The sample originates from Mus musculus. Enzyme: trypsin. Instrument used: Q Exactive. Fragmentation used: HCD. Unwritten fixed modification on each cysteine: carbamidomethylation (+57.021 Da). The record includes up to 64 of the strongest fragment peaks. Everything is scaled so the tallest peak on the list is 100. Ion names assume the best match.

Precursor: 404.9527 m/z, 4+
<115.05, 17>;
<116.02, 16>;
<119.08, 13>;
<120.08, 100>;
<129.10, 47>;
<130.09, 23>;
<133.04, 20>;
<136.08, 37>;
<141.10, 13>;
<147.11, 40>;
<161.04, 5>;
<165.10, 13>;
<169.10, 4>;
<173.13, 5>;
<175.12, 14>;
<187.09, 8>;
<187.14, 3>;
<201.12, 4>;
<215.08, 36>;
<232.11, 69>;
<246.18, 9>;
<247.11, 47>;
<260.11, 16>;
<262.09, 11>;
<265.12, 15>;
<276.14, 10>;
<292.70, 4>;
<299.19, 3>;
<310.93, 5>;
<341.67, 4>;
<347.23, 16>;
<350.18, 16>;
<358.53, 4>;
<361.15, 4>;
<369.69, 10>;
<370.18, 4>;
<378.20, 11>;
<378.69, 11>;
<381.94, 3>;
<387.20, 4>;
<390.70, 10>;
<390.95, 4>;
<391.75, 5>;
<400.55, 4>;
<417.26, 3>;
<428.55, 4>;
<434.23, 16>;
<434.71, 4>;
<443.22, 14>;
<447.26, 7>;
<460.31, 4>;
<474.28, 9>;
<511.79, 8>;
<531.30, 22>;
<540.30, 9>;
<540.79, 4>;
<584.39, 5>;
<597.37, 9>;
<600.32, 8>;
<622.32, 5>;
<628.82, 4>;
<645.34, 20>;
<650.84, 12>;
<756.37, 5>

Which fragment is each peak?
147.11: y1
246.18: y2
347.23: y3
460.31: y4
597.37: y5
299.19: y5(2+)
628.82: y9(2+)
260.11: b2
361.15: b3
129.10: y1-H2O
130.09: y1-NH3
540.30: y8-NH3(2+)
133.04: a1
232.11: a2

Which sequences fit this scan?
CVTCQEK(gg)HITVK [near certain]

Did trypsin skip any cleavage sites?
Zero missed sites.

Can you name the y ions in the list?
y1, y2, y3, y4, y5 and y9.

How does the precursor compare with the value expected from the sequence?
Referenced to the computed m/z of 404.9525, the error is +0.4 ppm.